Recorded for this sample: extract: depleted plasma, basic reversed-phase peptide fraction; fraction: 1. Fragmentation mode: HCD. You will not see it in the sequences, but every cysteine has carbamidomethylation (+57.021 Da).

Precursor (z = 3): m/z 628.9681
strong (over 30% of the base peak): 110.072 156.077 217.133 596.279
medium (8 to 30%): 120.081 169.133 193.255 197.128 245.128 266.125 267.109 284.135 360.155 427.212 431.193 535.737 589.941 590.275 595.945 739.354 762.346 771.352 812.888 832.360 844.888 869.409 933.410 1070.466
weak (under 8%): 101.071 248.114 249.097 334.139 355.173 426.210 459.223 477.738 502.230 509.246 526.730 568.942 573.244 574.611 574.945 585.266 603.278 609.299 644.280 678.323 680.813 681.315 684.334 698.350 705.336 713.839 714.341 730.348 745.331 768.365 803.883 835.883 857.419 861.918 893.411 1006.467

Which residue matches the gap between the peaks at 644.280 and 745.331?
The gap equals 101.051 and corresponds to threonine (T), which has a residue mass of 101.048.

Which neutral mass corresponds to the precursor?
Applying (m/z − 1.00728) × 3 yields 1883.882 Da.

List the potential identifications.
1) VPFDAATLHTSTAM[+15.9949]AAQH: firm, 99%

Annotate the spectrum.
156.077  y1
284.135  y2
355.173  y3
426.210  y4
573.244  y5
644.280  y6
745.331  y7
832.360  y8
933.410  y9
1070.466  y10
535.737  y10++
678.323  y13++
713.839  y14++
771.352  y15++
844.888  y16++
893.411  y17++
595.945  y17+++
197.128  b2
459.223  b4
730.348  b14++
266.125  y2-H2O
267.109  y2-NH3
509.246  y5-CH4SO
768.365  y8-CH4SO
869.409  y9-CH4SO
1006.467  y10-CH4SO
526.730  y10-H2O++
739.354  y15-CH4SO++
762.346  y15-H2O++
812.888  y16-CH4SO++
835.883  y16-H2O++
684.334  b7-H2O
169.133  a2
217.133  int(PF-CO)
245.128  int(PF)
334.139  int(FDA)
360.155  int(PFD)
431.193  int(PFDA)
502.230  int(PFDAA)
603.278  int(PFDAAT)
101.071  imm Q
110.072  imm H
120.081  imm F
596.279  y17+++ M+1
714.341  y14++ M+1